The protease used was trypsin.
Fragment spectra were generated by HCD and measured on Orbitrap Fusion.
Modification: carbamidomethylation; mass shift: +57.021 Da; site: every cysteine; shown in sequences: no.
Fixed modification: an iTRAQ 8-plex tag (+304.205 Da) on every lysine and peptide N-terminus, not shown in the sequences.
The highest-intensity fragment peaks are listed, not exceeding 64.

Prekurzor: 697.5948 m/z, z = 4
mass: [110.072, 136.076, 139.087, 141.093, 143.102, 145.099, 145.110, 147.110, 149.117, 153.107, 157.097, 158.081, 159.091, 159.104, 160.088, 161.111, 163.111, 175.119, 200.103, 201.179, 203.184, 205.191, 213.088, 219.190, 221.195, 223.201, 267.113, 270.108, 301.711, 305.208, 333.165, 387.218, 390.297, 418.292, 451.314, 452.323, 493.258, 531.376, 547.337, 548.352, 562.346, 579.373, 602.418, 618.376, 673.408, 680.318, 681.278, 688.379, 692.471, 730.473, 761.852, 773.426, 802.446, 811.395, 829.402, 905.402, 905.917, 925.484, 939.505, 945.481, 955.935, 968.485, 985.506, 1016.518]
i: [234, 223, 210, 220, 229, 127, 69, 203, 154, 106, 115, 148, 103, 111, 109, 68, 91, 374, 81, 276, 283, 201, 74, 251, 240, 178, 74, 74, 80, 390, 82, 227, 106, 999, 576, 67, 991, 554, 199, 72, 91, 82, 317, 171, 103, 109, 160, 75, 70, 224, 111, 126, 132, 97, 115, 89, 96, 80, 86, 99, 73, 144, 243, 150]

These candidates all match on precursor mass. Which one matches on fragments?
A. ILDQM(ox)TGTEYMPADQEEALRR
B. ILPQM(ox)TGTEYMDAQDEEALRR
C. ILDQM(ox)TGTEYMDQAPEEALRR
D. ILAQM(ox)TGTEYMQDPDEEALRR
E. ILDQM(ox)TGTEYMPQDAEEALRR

D - ILAQM(ox)TGTEYMQDPDEEALRR. b and y ions that find a matching peak: 6 for A, 6 for B, 5 for C, 13 for D and 5 for E.

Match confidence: very high
Interpreted peaks: [(136.076, "immonium Y"), (175.119, "y1"), (200.103, "int AQ"), (213.088, "int DP"), (387.218, "y6++"), (390.297, "a1"), (418.292, "b1"), (493.258, "y8++"), (531.376, "b2"), (602.418, "b3"), (680.318, "y11++"), (730.473, "b4"), (761.852, "y12++"), (773.426, "y6"), (905.402, "y15++"), (955.935, "y16++"), (968.485, "y8-NH3"), (985.506, "y8")]